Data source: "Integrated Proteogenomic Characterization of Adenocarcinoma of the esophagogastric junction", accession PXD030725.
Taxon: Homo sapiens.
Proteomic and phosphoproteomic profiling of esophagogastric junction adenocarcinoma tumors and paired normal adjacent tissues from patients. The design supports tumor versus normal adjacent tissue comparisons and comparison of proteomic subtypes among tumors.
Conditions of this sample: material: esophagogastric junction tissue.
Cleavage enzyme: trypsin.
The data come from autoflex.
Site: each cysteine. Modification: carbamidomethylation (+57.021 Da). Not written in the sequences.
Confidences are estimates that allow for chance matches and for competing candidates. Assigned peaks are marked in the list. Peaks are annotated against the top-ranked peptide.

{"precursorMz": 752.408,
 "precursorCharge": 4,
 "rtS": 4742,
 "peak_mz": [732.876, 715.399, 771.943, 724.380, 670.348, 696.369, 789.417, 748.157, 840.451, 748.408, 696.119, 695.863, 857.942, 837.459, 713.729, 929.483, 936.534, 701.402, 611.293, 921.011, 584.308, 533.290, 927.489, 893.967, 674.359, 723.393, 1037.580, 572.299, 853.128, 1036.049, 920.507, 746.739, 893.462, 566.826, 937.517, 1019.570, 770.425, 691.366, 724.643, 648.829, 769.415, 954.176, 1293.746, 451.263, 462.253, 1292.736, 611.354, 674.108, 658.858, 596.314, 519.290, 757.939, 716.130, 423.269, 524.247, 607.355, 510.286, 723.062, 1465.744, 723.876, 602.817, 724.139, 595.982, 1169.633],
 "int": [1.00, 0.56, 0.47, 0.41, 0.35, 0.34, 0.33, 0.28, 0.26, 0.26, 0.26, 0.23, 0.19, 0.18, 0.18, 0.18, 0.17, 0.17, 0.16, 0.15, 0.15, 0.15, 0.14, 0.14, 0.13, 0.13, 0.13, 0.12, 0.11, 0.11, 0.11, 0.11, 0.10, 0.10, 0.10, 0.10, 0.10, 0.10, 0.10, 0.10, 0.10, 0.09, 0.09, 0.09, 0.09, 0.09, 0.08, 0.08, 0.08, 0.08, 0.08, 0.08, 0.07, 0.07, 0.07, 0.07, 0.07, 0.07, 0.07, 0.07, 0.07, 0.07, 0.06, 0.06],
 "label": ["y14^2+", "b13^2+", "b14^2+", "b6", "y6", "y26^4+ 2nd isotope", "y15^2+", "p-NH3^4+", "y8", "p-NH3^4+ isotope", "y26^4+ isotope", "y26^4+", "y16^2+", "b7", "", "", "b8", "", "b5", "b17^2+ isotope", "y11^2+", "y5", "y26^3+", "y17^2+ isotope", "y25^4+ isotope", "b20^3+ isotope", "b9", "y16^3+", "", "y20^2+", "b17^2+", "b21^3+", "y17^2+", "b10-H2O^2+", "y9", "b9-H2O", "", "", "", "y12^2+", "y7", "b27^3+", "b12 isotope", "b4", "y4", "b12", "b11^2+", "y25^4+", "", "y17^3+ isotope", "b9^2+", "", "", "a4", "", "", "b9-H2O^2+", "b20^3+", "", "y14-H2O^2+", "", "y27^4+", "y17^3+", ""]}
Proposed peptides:
1. LLSHCLLVTLAAHLPAEFT[-18.0106]PAVHASLDK (highly likely, 85%)
2. something else (less likely, 15%)
PTMs: dehydration on T19; Elemental formula: C138H220N36O37S; Calculated mass: 3005.6161 Da; Intensity explained: 86%; Backbone bonds with an ion: 22 of 27; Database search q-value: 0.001; Protein's organism: Homo sapiens; Precursor neutral mass: 3005.603 Da; Stretches of unproven order: L10-A11, P15-A16, F18-T19, S25-D27